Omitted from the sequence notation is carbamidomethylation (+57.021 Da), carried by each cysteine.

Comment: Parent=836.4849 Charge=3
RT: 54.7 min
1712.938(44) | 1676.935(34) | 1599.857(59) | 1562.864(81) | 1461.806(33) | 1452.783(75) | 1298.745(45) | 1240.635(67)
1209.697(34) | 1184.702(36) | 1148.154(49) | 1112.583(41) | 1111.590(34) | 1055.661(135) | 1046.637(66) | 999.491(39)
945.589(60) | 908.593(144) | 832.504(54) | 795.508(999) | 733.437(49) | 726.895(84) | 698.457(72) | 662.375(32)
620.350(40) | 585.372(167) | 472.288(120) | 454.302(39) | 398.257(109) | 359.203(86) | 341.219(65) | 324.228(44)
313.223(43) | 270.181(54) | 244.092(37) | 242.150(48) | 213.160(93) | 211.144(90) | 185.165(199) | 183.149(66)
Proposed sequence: IVGAILQHITYNEFLPLILSPR
Posterior probability: 0.99
Alternative assignments: n/a
Modified residues: none; Molecular formula: C119H191N29O30; Share of listed intensity explained: 92%; Bond coverage: 16 of 21; Precursor neutral mass: 2506.433 Da; Order not shown by the fragments: I1-V2, L6-H8, S20-R22
Annotation: 183.15 (int LP-28); 185.17 (a2); 211.14 (int LP); 213.16 (b2); 242.15 (int LQ); 244.09 (int NE); 270.18 (b3); 313.22 (a4); 324.23 (int LPL); 341.22 (b4); 359.20 (y3); 398.26 (y7(2+)); 454.30 (b5); 472.29 (y4); 585.37 (y5); 662.38 (b12(2+)); 698.46 (y6); 726.90 (b13(2+)); 795.51 (y7); 832.50 (b8); 908.59 (y8); 945.59 (b9); 1046.64 (b10); 1055.66 (y9); 1148.15 (y20(2+)); 1184.70 (y10); 1209.70 (b11); 1298.75 (y11); 1452.78 (b13); 1461.81 (y12); 1562.86 (y13); 1599.86 (b14); 1712.94 (b15)

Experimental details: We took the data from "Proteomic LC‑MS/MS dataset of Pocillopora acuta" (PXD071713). In terms of species, the sample is from Pocillopora acuta. Recorded for this sample: material: whole larvae (pool of 10); time: stage 4 settler. Digestion: trypsin. For these measurements the instrument was Q Exactive HF and fragmentation was done by HCD.